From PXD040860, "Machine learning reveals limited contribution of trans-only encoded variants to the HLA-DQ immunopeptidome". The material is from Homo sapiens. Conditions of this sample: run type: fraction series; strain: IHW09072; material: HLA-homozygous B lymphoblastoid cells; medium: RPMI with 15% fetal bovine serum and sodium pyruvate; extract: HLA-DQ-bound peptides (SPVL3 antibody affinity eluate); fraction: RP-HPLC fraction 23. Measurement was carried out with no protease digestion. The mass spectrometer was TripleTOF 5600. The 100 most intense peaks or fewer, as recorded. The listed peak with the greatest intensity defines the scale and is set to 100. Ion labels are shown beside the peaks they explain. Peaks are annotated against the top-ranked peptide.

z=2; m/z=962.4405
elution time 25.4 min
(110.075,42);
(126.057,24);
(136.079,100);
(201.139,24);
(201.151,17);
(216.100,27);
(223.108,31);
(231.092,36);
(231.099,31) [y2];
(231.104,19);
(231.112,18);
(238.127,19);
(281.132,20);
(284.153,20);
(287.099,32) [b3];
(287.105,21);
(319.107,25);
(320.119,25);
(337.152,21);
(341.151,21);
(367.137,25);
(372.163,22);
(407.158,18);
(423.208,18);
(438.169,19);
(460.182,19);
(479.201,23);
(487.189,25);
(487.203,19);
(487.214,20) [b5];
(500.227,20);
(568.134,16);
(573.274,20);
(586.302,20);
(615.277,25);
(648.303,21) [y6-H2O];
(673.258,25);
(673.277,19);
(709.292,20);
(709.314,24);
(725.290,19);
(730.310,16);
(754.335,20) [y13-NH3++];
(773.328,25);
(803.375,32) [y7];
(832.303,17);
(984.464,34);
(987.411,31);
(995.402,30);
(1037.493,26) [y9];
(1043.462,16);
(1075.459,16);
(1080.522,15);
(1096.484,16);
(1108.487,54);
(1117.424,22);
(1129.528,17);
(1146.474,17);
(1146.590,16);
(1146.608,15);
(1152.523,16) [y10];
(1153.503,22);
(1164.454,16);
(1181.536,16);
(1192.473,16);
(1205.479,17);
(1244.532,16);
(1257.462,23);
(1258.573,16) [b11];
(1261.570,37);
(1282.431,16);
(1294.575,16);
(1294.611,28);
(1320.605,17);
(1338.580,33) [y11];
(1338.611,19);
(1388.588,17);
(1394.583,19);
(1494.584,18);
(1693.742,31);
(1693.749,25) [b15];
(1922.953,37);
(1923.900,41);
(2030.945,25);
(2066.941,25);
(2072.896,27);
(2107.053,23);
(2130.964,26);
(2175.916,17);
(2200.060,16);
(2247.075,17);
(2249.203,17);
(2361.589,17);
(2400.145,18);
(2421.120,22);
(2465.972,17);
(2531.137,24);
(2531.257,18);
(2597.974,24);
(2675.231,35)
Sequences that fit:
1. GNDLSVWDYAHQHGIPD (0.90)
Chemical formula: C85H118N24O28
Calculated monoisotopic mass: 1922.8547 Da
Intensity explained: 12%
Backbone bonds with an ion: 8 of 16
From protein: Cathepsin Z (CTSZ, Q9UBR2)
Location: 135-151
Protein's organism: Homo sapiens
Measured neutral mass: 1922.866 Da
Stretches of unproven order: G1-D3, L4-S5, Y9-A10, Q12-I15, P16-D17